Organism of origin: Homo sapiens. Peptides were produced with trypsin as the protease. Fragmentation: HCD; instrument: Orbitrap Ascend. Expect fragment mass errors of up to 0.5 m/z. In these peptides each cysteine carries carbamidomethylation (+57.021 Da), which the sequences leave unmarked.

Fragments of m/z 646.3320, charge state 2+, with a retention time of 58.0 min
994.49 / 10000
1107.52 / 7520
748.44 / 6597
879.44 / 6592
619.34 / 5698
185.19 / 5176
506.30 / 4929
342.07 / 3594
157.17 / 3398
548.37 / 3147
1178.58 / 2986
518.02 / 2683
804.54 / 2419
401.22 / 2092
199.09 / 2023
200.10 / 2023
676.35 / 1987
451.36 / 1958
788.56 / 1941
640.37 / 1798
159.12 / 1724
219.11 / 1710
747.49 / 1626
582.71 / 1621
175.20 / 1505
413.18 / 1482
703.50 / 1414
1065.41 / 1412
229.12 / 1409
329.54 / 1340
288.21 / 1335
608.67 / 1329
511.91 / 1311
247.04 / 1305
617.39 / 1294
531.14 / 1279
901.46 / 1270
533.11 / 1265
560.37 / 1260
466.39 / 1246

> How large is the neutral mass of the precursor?
In daltons, 1290.649, from (m/z − 1.00728) × 2.

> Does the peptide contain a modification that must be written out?
Yes, the peptide bears a heavy SILAC label on R11.

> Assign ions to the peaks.
a2 (157.17) | y1 or b2 (185.19) | y3-H2O (401.22) | b4 (413.18) | y4 (506.30) | y5 (619.34) | y6 (748.44) | y7 (879.44) | y8 (994.49) | y9 (1107.52) | y10 (1178.58)

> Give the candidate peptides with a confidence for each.
LALDMEISAYR(+10), probability 0.99

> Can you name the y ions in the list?
y4, y5, y6, y7, y8, y9 and y10.

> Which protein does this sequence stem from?
Lamin-B1 (LMNB1, P20700), residues 368 to 378.